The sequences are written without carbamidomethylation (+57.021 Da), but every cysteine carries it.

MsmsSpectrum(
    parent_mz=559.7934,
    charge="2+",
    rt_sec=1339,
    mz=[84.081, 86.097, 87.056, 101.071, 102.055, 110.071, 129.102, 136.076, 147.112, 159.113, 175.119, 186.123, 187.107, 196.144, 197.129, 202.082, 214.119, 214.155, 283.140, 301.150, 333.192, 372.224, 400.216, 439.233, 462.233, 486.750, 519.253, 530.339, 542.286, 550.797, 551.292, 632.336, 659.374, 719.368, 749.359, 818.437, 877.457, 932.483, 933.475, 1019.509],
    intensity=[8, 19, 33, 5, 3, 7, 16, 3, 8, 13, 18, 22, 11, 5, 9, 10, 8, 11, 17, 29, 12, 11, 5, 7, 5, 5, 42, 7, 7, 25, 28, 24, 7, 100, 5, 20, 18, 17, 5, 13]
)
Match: VSNVSLGATDR, 99%
Mods: none
Precursor mass error: -0.4 ppm
Matched intensity: 67%
Bonds covered: 8 of 10
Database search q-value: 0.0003
Neutral mass: 1117.572 Da
Peak labels:
175.12 y1
462.23 y4
519.25 y5
632.34 y6
719.37 y7
818.44 y8
932.48 y9
1019.51 y10
187.11 b2
301.15 b3
400.22 b4
283.14 b3-H2O
159.11 a2
372.22 a4
186.12 NV-CO internal
202.08 SN internal
214.12 NV internal
86.10 imm L/I
87.06 imm N

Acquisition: Recorded for this sample: organism: Frankia alni; strain: ACN14a. The digestion used trypsin. Recorded on Q Exactive HF.